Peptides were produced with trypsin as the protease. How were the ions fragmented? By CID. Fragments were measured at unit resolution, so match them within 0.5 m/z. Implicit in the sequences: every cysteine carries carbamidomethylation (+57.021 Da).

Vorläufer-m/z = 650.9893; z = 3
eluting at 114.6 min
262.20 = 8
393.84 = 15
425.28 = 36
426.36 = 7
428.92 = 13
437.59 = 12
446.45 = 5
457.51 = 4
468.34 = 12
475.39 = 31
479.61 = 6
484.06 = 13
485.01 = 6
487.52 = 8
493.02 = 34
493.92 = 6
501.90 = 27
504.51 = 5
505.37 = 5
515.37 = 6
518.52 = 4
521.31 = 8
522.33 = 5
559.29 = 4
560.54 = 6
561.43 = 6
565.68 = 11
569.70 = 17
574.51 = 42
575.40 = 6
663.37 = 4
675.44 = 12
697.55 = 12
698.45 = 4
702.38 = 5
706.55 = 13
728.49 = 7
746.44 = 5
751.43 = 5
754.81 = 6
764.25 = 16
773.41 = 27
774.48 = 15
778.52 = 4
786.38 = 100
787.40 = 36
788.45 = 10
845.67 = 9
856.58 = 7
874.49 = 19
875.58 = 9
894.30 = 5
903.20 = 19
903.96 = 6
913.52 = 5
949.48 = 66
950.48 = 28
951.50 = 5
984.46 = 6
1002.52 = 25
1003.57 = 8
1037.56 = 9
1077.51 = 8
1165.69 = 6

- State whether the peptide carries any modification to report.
  Negative.

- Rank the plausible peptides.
  KPLEFSATQYFVDYDK
Probability correct: 0.99

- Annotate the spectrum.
  262.20 y2
425.28 y3
786.38 y6
393.84 y6²⁺
949.48 y7
475.39 y7²⁺
1077.51 y8
468.34 b4
702.38 b6
773.41 b7
874.49 b8
437.59 b8²⁺
1002.52 b9
501.90 b9²⁺
1165.69 b10
706.55 b12²⁺
764.25 b13²⁺
845.67 b14²⁺
856.58 b8-H2O
428.92 b8-H2O²⁺
493.02 b9-H2O²⁺
574.51 b10-H2O²⁺
697.55 b12-H2O²⁺
903.20 b15²⁺ or y15-H2O²⁺
426.36 y3 isotope
774.48 b7 isotope
787.40 y6 isotope
875.58 b8 isotope
950.48 y7 isotope
1003.57 b9 isotope

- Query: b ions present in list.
  b4, b6, b7, b8, b9, b10, b12, b13 and b14.

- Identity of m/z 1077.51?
  The peak at m/z 1077.51 belongs to y8, i.e. the last 8 residues (QYFVDYDK), charge 1+.

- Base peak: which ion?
  For m/z 786.38, the assignment is y6: the last 6 residues (FVDYDK), charge 1+.

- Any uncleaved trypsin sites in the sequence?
  No missed sites.